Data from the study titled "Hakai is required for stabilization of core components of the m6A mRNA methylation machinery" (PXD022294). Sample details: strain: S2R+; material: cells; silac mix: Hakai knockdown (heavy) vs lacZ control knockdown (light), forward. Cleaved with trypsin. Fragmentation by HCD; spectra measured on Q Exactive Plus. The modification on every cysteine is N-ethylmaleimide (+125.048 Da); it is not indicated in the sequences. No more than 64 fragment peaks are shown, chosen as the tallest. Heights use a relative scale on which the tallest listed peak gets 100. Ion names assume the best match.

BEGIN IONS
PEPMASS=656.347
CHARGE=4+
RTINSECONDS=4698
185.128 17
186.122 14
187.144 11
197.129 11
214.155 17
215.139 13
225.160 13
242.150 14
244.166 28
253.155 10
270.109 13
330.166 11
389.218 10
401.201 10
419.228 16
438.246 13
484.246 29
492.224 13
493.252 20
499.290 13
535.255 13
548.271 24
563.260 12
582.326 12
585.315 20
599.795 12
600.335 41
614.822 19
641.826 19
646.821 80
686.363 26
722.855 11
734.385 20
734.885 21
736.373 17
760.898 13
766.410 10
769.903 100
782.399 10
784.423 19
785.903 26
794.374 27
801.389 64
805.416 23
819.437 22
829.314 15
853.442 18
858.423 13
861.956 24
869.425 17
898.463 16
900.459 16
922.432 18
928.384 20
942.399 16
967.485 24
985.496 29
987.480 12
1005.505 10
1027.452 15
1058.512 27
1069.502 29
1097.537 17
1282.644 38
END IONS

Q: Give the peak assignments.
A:
244.166	y2 +PK
438.246	y4 +GH
585.315	y5 +F
686.363	y6 +T
801.389	y7 +D
401.201	y7 2+
900.459	y8 +V
1282.644	y12
641.826	y12 2+
734.385	y14 2+ +GK
769.903	y15 2+ +A
819.437	y16 2+ +V
499.290	b5
600.335	b6 +T
784.423	b8 +PS
898.463	b9 +N
985.496	b10 +S
493.252	b10 2+
805.416	b17 2+
861.956	b18 2+ +I
760.898	y15-H2O 2+
582.326	b6-H2O
766.410	b8-H2O
967.485	b10-H2O
484.246	b10-H2O 2+
853.442	b18-NH3 2+
186.122	int(GK)
242.150	int(AGL)
270.109	int(PGD)
734.885	y14 2+ isotope

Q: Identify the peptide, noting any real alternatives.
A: KAGLETPSNSVAGKPGDIVDTFGHPK
Match probability: 0.99
Next best: none close

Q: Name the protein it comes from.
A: DNA polymerase alpha subunit B (PolA2, Q9VB62), residues 159 to 184 (shared; other genes: 1).

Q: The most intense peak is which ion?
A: Peak at m/z 769.903, assigned y15 2+: the last 15 residues (AGKPGDIVDTFGHPK), charge 2+.

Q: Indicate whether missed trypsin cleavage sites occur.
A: It contains 1, located after K1.